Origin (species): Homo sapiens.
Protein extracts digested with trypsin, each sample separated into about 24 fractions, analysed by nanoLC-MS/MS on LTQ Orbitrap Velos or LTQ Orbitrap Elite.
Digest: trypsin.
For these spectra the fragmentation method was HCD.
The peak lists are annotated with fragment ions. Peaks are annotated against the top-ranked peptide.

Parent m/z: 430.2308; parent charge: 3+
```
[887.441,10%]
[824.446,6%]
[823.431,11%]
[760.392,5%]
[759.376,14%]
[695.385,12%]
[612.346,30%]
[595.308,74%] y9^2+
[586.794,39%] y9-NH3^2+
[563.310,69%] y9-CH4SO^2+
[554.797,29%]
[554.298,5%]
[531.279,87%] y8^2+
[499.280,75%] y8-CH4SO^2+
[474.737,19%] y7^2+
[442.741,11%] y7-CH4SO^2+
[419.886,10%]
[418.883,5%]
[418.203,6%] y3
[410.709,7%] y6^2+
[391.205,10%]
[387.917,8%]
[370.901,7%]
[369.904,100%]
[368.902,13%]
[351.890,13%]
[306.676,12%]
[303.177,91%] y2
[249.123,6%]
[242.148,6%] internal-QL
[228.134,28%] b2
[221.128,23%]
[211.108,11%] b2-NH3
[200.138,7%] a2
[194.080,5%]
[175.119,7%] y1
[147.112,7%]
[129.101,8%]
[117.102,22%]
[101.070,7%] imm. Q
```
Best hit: VQLQRM[+15.9949]VDQR
Match probability: 99%
Calculated monoisotopic mass: 1287.6718 Da
Mass error: -0.9 ppm
Share of listed intensity explained: 59%
Bond coverage: 7 of 9
Neutral mass: 1287.671 Da
Order taken from the database: R5-V7